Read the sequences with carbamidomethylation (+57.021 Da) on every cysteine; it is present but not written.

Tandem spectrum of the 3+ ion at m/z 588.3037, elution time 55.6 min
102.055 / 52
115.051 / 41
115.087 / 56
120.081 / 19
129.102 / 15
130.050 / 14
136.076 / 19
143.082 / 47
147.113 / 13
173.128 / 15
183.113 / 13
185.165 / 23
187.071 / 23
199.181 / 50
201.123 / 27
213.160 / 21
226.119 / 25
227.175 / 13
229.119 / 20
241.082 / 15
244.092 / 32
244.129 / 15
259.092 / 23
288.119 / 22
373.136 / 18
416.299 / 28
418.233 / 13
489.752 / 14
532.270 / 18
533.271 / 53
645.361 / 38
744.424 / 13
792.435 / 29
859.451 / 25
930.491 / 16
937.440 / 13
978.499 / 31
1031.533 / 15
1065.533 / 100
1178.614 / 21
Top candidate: GGEEVLISGEFNDLRK (99%)
Modified residues: none
Chemical formula: C76H123N21O27
Calculated monoisotopic mass: 1761.8897 Da
Explained intensity: 71%
Order taken from the database: V5-L6, G9-E10, N12-D13, L14-R15
Ions assigned:
102.055 / 52 = imm(E)
115.051 / 41 = b2+
115.087 / 56 = unassigned
120.081 / 19 = imm(F)
129.102 / 15 = y1-H2O+
130.050 / 14 = unassigned
136.076 / 19 = unassigned
143.082 / 47 = unassigned
147.113 / 13 = y1+
173.128 / 15 = int IS-CO
183.113 / 13 = int IS-H2O
185.165 / 23 = int VL-CO
187.071 / 23 = int GE
199.181 / 50 = int LI-CO
201.123 / 27 = int IS
213.160 / 21 = int VL
226.119 / 25 = unassigned
227.175 / 13 = int LI
229.119 / 20 = int EV
241.082 / 15 = int EE-H2O
244.092 / 32 = b3+
244.129 / 15 = unassigned
259.092 / 23 = int EE
288.119 / 22 = unassigned
373.136 / 18 = b4+
416.299 / 28 = y3+
418.233 / 13 = unassigned
489.752 / 14 = y8++
532.270 / 18 = unassigned
533.271 / 53 = y9++
645.361 / 38 = y5+
744.424 / 13 = unassigned
792.435 / 29 = y6+
859.451 / 25 = unassigned
930.491 / 16 = unassigned
937.440 / 13 = unassigned
978.499 / 31 = y8+
1031.533 / 15 = unassigned
1065.533 / 100 = y9+
1178.614 / 21 = y10+

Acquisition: Species: Homo sapiens. Conditions of this sample: material: liver tissue; method: LC-MS/MS, Q Exactive HF. MS2 fragmentation method: HCD.